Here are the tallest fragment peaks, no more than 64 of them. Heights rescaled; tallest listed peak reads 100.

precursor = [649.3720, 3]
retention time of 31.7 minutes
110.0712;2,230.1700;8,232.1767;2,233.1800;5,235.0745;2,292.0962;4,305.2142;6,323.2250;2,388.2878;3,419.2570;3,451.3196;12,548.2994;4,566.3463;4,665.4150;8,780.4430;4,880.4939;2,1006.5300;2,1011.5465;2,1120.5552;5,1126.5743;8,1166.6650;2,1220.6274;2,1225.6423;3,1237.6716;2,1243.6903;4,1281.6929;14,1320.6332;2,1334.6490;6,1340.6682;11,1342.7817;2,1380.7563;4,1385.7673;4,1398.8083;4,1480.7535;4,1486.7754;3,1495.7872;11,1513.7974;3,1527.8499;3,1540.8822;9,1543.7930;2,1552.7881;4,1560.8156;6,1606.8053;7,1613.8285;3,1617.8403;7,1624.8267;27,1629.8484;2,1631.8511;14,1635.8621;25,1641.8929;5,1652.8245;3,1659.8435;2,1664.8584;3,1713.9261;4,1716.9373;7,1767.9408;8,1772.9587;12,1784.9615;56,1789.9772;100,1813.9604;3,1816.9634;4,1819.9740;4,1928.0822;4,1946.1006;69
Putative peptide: [+304.2071]-NEGK[+304.2071]EDVDK[+304.2071]
Estimated confidence: very likely
Molecular formula: C65[13C]21H143N15[15N]6O28
Theoretical neutral mass: 1945.0938 Da
Bonds covered: 6 of 8
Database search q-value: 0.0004
Protein: Heat shock 70 kDa protein 4L (Hspa4l, F7F2F3)
Protein positions: 698-706
Organism: Rattus norvegicus
Order taken from the database: G3-E5
Marked peaks: 1946.10 precursor; 1281.69 b6; 451.32 y1; 1495.79 b8; 665.42 y3; 305.21 whole tag; 566.35 y2; 1398.81 y7; 780.44 y4; 548.30 b2; 1380.76 b7; 419.26 b1; 1527.85 y8; 1166.67 b5

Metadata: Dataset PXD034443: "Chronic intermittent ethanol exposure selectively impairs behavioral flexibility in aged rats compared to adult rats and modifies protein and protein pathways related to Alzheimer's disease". Sample: Rattus norvegicus. Conditions of this sample: material: hippocampus; time: young adult (8 weeks old at start); tmt mix: ethanol gavage and water gavage rats; fraction: 19. Proteins were digested with trypsin. The instrument was Q Exactive HF.